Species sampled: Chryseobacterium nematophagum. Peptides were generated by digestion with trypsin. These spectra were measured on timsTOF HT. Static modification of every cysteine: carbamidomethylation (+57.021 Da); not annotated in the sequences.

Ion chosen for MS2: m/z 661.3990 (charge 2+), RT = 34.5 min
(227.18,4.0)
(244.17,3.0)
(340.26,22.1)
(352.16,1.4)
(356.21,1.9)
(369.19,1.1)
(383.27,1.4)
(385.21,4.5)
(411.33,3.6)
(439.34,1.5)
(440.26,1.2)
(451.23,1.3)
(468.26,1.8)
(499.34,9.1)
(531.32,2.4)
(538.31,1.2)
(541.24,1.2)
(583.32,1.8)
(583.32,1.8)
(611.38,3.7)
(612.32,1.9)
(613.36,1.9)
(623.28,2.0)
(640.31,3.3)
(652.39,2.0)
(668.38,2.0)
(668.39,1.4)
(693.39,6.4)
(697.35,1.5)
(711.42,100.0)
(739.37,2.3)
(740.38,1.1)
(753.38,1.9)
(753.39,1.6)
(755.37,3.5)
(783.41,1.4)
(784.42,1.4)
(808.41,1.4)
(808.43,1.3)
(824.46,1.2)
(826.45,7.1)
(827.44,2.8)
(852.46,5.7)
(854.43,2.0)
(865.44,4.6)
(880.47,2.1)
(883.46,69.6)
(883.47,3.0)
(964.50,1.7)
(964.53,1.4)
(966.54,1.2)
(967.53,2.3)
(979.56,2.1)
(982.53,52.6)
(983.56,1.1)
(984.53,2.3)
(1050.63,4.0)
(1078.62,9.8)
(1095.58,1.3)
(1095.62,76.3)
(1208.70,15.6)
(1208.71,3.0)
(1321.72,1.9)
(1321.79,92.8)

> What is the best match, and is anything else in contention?
IILVGDPDRVPK
Chance of being right: 99%

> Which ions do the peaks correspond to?
227.18 b_2 | 244.17 y_2 | 340.26 b_3 | 356.21 y_6++ | 383.27 int(ILVG) | 385.21 int(LVGD) | 411.33 a_4 | 439.34 b_4 | 499.34 y_4 | 611.38 b_6 | 652.39 parent-H2O++ | 711.42 y_6 | 808.43 y_7-H2O | 826.45 y_7 | 865.44 y_8-H2O | 883.46 y_8 | 964.53 y_9-H2O | 979.56 b_9 | 982.53 y_9 | 1050.63 a_10 | 1078.62 b_10 | 1095.62 y_10 | 1208.70 y_11 | 1321.79 parent

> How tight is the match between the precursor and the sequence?
Error +5.2 ppm vs. calculated m/z 661.3955.

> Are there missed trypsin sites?
Yes, 1; the enzyme did not cut after R9.

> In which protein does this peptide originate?
Uridine phosphorylase (D1631_10225, A0A3M7TG84), residues 32 to 43; the same sequence is also encoded elsewhere (other genes: 1).